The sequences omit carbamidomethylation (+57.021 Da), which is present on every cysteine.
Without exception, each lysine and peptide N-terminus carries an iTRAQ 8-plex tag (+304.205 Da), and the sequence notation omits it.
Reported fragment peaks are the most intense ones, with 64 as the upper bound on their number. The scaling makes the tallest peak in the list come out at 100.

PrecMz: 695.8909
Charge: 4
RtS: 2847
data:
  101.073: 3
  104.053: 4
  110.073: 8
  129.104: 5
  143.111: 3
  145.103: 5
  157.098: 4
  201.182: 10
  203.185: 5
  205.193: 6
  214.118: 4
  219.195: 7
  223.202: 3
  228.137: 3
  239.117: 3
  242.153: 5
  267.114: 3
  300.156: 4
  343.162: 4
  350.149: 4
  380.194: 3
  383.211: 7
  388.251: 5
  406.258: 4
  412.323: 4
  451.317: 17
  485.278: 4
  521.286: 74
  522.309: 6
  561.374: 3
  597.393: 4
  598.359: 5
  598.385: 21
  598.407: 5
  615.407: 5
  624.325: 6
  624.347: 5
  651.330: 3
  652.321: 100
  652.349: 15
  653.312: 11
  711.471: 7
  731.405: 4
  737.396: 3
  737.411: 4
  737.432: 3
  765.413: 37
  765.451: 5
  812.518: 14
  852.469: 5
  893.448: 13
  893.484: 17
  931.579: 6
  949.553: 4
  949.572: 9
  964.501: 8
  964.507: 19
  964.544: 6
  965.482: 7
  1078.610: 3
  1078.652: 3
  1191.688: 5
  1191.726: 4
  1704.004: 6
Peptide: TDMIQALGGVEGILEHTLFK
Est. probability: 0.99
Chemical formula: C111[13C]14H206N30[15N]2O36S
Calculated monoisotopic mass: 2779.5404 Da
Matched intensity: 64%
Backbone bonds with an ion: 14 of 19
Species: Felis catus
Order taken from the database: G8-I13
Assigned peaks: y1 at 451.317 | y2 at 598.385 | y3 at 711.471 | y4 at 812.518 | y5 at 949.572 | y6 at 1078.610 | y7 at 1191.688 | y13(2+) at 852.469 | b1 at 406.258 | b2 at 521.286 | b3 at 652.321 | b4 at 765.413 | b5 at 893.484 | b6 at 964.507 | y5-H2O at 931.579 | y10-NH3(2+) at 737.411 | a3 at 624.325 | GV internal at 157.098 | GGV internal at 214.118 | EGI internal at 300.156 | GGVE internal at 343.162 | LEH internal at 380.194 | imm(M) at 104.053 | imm(H) at 110.073

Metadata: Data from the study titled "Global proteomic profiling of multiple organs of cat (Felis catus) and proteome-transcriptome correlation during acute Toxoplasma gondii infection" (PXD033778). The sample is from Felis catus. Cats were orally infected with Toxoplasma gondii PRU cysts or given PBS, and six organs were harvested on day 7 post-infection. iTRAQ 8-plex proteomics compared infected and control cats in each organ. The sample: time: 7 days post-infection. The digesting enzyme was trypsin. The peptides were measured on TripleTOF 5600.